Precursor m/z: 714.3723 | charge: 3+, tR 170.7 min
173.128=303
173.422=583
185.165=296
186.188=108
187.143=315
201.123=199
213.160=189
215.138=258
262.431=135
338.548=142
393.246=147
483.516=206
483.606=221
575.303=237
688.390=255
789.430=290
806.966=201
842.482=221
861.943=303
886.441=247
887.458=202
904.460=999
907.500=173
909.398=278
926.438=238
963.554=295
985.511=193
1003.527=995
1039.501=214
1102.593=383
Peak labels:
y5: 575.303
y6: 688.390
y7: 789.430
y8: 904.460
y9: 1003.527
y10: 1102.593
b2: 201.123
b8: 926.438
b9: 1039.501
y8-H2O: 886.441
y9-H2O: 985.511
b8-NH3: 909.398
a2: 173.128
int. LV-CO: 185.165
int. TL-CO: 187.143
int. LV: 213.160
int. TL: 215.138
Likeliest peptide: SLDNYGYILVVDTLEEAVK (confidence 0.90)
Mods: none; Chemical formula: C97H153N21O33; Monoisotopic mass: 2140.0940 Da; Mass error: +0.5 ppm; Share of listed intensity explained: 67%; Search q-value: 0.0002; Organism: [Clostridium] asparagiforme

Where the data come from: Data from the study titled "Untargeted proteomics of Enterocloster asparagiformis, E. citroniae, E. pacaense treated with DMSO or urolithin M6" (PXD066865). The protein sample was treated with trypsin for digestion. For these measurements the instrument was Orbitrap Fusion.